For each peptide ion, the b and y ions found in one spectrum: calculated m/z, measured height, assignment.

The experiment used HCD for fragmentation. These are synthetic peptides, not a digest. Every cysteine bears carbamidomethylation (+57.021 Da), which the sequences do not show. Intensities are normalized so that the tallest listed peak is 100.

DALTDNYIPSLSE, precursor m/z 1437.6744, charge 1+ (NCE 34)
pic 148.060 / 3 y1
pic 187.071 / 5 b2
pic 235.092 / 11 y2
pic 300.155 / 16 b3
pic 401.203 / 19 b4
pic 435.209 / 5 y4
pic 516.230 / 8 b5
pic 532.261 / 100 y5
pic 630.273 / 15 b6
pic 645.345 / 19 y6
pic 793.336 / 98 b7
pic 906.420 / 10 b8

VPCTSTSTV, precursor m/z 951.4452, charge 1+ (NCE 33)
pic 197.128 / 62 b2
pic 219.134 / 12 y2
pic 306.166 / 9 y3
pic 357.159 / 100 b3
pic 458.207 / 63 b4
pic 545.239 / 34 b5
pic 595.293 / 10 y6
pic 646.286 / 17 b6
pic 733.319 / 11 b7
pic 755.324 / 7 y7
pic 834.366 / 24 b8
pic 852.377 / 91 y8

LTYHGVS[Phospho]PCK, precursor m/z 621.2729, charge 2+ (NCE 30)
pic 147.113 / 6 y1
pic 215.139 / 6 b2
pic 307.143 / 2 y2
pic 404.196 / 14 y3
pic 432.675 / 8 y7++
pic 514.207 / 8 y8++
pic 515.261 / 5 b4
pic 564.731 / 6 y9++
pic 571.195 / 2 y4
pic 572.283 / 100 b5
pic 671.351 / 2 b6
pic 727.284 / 10 y6
pic 864.343 / 7 y7
pic 1027.407 / 3 y8

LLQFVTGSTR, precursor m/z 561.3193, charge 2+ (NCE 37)
pic 175.119 / 17 y1
pic 227.175 / 27 b2
pic 261.138 / 1 y5++
pic 276.167 / 4 y2
pic 355.234 / 20 b3
pic 363.199 / 6 y3
pic 420.220 / 42 y4
pic 502.302 / 3 b4
pic 521.268 / 97 y5
pic 620.336 / 75 y6
pic 767.405 / 100 y7
pic 895.463 / 58 y8
pic 1008.547 / 6 y9

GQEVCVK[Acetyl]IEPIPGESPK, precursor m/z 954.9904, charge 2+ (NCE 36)
pic 147.113 / 3 y1
pic 186.087 / 24 b2
pic 244.166 / 16 y2
pic 315.130 / 21 b3
pic 331.198 / 14 y3
pic 414.198 / 5 b4
pic 460.240 / 2 y4
pic 517.262 / 3 y5
pic 574.229 / 3 b5
pic 614.314 / 100 y6
pic 673.297 / 2 b6
pic 727.398 / 2 y7
pic 824.451 / 20 y8
pic 953.494 / 7 y9
pic 1066.578 / 5 y10
pic 1236.683 / 5 y11
pic 1335.752 / 1 y12
pic 1495.782 / 1 y13

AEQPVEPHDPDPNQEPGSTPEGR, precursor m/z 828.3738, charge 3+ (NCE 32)
pic 175.119 / 2 y1
pic 201.087 / 16 b2
pic 232.140 / 7 y2
pic 329.146 / 12 b3
pic 400.698 / 16 y8++
pic 458.236 / 14 y4
pic 559.283 / 5 y5
pic 634.797 / 5 y12++
pic 646.315 / 4 y6
pic 654.309 / 2 b6
pic 703.337 / 10 y7
pic 800.390 / 100 y8
pic 866.880 / 5 y16++
pic 915.406 / 17 y17++
pic 929.432 / 10 y9
pic 1003.448 / 3 b9
pic 1057.491 / 4 y10
pic 1077.988 / 14 y20++
pic 1215.528 / 5 b11
pic 1268.587 / 22 y12
pic 1480.666 / 12 y14
pic 1595.693 / 1 y15

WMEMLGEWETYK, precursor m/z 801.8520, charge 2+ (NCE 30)
pic 147.113 / 18 y1
pic 310.176 / 19 y2
pic 318.127 / 39 b2
pic 411.224 / 30 y3
pic 447.170 / 53 b3
pic 540.266 / 21 y4
pic 578.210 / 12 b4
pic 691.294 / 4 b5
pic 726.346 / 29 y5
pic 855.388 / 10 y6
pic 912.410 / 100 y7
pic 1025.494 / 60 y8
pic 1156.534 / 48 y9
pic 1285.577 / 75 y10
pic 1416.617 / 22 y11

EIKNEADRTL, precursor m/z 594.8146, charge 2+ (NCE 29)
pic 132.102 / 1 y1
pic 233.150 / 3 y2
pic 243.134 / 6 b2
pic 371.229 / 3 b3
pic 389.251 / 15 y3
pic 473.751 / 100 y8++
pic 478.743 / 4 b8++
pic 485.272 / 5 b4
pic 504.278 / 10 y4
pic 529.267 / 13 b9++
pic 530.293 / 29 y9++
pic 575.315 / 29 y5
pic 614.314 / 3 b5
pic 704.357 / 25 y6
pic 800.378 / 3 b7
pic 818.400 / 65 y7
pic 946.495 / 20 y8

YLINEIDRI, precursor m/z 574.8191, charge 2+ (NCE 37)
pic 277.155 / 35 b2
pic 288.203 / 26 y2
pic 403.230 / 15 y3
pic 516.314 / 19 y4
pic 645.357 / 17 y5
pic 759.400 / 100 y6
pic 872.484 / 81 y7
pic 985.568 / 13 y8

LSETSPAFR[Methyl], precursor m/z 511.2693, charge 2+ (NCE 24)
pic 189.135 / 4 y1
pic 201.123 / 46 b2
pic 252.650 / 14 y4++
pic 296.166 / 6 y5++
pic 330.166 / 10 b3
pic 336.203 / 5 y2
pic 346.690 / 1 y6++
pic 407.240 / 4 y3
pic 411.211 / 10 y7++
pic 431.214 / 13 b4
pic 454.727 / 11 y8++
pic 504.293 / 100 y4
pic 518.246 / 7 b5
pic 591.325 / 65 y5
pic 692.373 / 86 y6
pic 821.415 / 79 y7
pic 908.447 / 54 y8

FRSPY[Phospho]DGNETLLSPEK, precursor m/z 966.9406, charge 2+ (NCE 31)
pic 147.113 / 17 y1
pic 276.155 / 4 y2
pic 304.177 / 15 b2
pic 373.208 / 100 y3
pic 391.209 / 28 b3
pic 460.240 / 50 y4
pic 573.324 / 13 y5
pic 624.240 / 12 b10++
pic 686.408 / 4 y6
pic 787.456 / 3 y7
pic 846.318 / 31 b6
pic 1017.383 / 4 b8
pic 1087.563 / 14 y10
pic 1146.425 / 9 b9
pic 1360.557 / 4 b11
pic 1473.641 / 16 b12
pic 1542.672 / 35 y13
pic 1560.673 / 4 b13

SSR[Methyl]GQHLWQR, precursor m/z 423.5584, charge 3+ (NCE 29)
pic 175.119 / 16 y1
pic 301.674 / 4 y4++
pic 303.178 / 17 y2
pic 334.167 / 47 b6++
pic 370.204 / 12 y5++
pic 390.709 / 17 b7++
pic 402.210 / 5 b4
pic 462.744 / 5 y7++
pic 483.749 / 3 b8++
pic 489.257 / 100 y3
pic 530.268 / 25 b5
pic 547.778 / 1 b9++
pic 591.318 / 1 y9++
pic 602.341 / 58 y4
pic 667.327 / 41 b6
pic 739.400 / 3 y5
pic 780.411 / 4 b7

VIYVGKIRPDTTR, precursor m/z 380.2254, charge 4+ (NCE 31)
pic 175.119 / 8 y1
pic 213.160 / 2 b2
pic 348.537 / 2 y9+++
pic 373.201 / 2 y6++
pic 377.214 / 13 y3
pic 381.560 / 6 y10+++
pic 429.743 / 9 y7++
pic 435.914 / 9 y11+++
pic 473.609 / 3 y12+++
pic 493.791 / 5 y8++
pic 522.301 / 100 y9++
pic 571.836 / 81 y10++
pic 589.294 / 6 y5
pic 653.367 / 39 y11++

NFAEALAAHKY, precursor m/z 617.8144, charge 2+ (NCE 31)
pic 182.081 / 12 y1
pic 262.119 / 100 b2
pic 310.176 / 26 y2
pic 333.156 / 64 b3
pic 447.235 / 36 y3
pic 451.740 / 4 y8++
pic 462.198 / 13 b4
pic 487.259 / 14 y9++
pic 518.272 / 21 y4
pic 527.277 / 5 b10++
pic 533.235 / 8 b5
pic 560.793 / 17 y10++
pic 589.309 / 36 y5
pic 646.320 / 4 b6
pic 702.393 / 28 y6
pic 717.357 / 3 b7
pic 773.430 / 47 y7
pic 902.473 / 50 y8
pic 925.453 / 4 b9
pic 973.510 / 97 y9
pic 1053.548 / 4 b10
pic 1120.579 / 3 y10